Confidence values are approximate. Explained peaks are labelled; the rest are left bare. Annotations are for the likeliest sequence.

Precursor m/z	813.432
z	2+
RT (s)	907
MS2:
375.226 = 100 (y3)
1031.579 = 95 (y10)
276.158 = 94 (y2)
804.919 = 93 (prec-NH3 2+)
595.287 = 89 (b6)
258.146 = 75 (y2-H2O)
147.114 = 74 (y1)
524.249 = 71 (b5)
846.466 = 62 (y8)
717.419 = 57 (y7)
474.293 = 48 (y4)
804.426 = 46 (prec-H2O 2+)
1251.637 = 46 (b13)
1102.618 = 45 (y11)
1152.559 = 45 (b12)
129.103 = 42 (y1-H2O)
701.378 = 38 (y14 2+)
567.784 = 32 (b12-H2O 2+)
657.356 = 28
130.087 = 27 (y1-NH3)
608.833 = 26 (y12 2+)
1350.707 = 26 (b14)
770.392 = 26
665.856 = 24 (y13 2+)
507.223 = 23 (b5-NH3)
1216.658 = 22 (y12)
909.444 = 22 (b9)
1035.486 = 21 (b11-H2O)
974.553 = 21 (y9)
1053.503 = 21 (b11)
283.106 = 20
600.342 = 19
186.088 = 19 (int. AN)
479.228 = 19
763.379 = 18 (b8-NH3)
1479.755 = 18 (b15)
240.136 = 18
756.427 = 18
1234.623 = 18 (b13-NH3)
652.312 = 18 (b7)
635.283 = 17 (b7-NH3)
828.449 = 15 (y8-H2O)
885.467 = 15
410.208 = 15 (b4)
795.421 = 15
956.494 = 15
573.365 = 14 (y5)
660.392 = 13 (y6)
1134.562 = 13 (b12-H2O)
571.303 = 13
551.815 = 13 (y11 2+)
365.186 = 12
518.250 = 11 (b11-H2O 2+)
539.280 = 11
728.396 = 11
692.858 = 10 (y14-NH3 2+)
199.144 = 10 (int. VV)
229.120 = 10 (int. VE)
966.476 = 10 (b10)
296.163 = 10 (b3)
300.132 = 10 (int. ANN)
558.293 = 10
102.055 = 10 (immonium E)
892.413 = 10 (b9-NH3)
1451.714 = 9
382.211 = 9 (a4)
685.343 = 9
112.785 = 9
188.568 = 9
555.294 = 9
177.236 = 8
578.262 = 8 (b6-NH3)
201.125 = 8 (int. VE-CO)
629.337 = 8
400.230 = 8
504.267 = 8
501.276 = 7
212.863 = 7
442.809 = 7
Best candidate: [Gln->pyro-Glu]-QIANNAGKEGSVVVEK
Match confidence: 0.99
Modified residues: cyclisation to pyroglutamate on the N-terminus
Intensity explained: 83%
Backbone bonds with an ion: 14 of 15
Protein's organism: Acididesulfobacillus acetoxydans
Order taken from the database: Q1-I2

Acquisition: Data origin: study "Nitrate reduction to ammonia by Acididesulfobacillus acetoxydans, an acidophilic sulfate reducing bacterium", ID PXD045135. Species of origin: Acididesulfobacillus acetoxydans. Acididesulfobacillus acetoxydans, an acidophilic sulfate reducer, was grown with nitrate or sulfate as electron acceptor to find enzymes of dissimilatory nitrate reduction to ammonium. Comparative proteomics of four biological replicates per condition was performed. The sample: strain: DSM 29876; material: cells; medium: anoxic basal medium with glycerol and yeast extract; time: mid-exponential phase; treatment: sulfate as electron acceptor (20 mM sulfate). Proteins were subjected to digestion with trypsin. Acquisition: HCD on Orbitrap Exploris 480.